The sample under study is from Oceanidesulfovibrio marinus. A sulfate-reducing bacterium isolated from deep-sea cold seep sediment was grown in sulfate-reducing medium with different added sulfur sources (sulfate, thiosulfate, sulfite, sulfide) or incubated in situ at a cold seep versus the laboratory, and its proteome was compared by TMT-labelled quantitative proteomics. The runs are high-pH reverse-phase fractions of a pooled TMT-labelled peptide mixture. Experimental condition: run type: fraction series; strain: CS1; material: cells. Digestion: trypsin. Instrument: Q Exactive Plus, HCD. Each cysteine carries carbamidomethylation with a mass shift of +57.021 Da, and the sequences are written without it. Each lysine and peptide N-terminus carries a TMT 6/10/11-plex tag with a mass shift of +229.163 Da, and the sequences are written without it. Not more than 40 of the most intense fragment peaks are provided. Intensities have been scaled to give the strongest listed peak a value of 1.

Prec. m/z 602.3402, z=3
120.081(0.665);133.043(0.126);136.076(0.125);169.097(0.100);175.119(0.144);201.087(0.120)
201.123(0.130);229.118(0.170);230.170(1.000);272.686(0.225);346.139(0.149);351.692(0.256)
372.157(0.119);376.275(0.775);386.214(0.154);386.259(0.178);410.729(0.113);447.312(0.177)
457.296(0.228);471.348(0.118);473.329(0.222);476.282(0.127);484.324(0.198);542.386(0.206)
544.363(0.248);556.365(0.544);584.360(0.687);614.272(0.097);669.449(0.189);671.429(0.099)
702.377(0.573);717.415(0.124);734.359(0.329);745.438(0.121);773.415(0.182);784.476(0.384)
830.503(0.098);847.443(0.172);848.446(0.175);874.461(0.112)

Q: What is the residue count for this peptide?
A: Residue count: 15.

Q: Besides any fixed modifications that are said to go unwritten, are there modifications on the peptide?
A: No, none.

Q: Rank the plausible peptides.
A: GAVVIDFTAPESTIR
P(correct): 0.98

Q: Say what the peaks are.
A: 120.081 (imm(F)), 175.119 (y1), 230.170 (intact tag), 351.692 (y6(2+)), 457.296 (b3), 476.282 (y4), 556.365 (b4), 669.449 (b5), 702.377 (y6), 773.415 (y7), 784.476 (b6), 874.461 (y8)

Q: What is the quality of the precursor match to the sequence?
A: Calculated m/z 602.3384 implies an error of +3.0 ppm.

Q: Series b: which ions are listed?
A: b3, b4, b5 and b6.

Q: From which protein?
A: 4-hydroxy-tetrahydrodipicolinate reductase (dapB, A0ABX6NEU1), residues 63 to 77.